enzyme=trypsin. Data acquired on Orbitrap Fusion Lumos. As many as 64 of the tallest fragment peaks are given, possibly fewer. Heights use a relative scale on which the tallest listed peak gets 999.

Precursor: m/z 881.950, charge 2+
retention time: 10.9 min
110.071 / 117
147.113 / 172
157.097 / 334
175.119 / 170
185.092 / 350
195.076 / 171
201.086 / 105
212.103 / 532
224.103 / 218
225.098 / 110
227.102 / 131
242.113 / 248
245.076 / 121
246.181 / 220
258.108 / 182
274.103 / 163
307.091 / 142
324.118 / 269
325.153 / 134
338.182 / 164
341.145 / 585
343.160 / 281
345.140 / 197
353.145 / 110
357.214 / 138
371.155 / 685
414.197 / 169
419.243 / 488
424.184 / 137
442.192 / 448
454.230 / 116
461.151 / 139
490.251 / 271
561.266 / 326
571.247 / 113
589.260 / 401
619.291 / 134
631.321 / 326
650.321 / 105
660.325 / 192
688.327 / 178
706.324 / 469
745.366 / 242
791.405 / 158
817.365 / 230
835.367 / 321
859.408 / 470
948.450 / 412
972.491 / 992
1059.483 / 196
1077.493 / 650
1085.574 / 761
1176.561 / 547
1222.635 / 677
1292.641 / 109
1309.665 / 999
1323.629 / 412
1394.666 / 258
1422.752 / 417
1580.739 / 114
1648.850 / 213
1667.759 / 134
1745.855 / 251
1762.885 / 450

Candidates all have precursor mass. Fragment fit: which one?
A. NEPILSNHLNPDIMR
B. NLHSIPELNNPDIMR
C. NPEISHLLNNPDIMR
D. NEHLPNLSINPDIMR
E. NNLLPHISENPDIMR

Answer: C

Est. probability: 99%
Explained peaks: 175.12 (y1 +R), 419.24 (y3 +IM), 631.32 (y5 +PD), 745.37 (y6 +N), 859.41 (y7 +N), 972.49 (y8 +L), 1085.57 (y9 +L), 1222.64 (y10 +H), 1309.67 (y11 +S), 1422.75 (y12 +I), 1648.85 (y14 +PE), 212.10 (b2 +NP), 341.15 (b3 +E), 454.23 (b4 +I), 791.41 (b7 +SHL), 1292.64 (y11-NH3), 195.08 (b2-NH3), 324.12 (b3-NH3), 1762.89 (parent), 225.10 (int SH), 227.10 (int PE), 338.18 (int ISH), 110.07 (H immonium)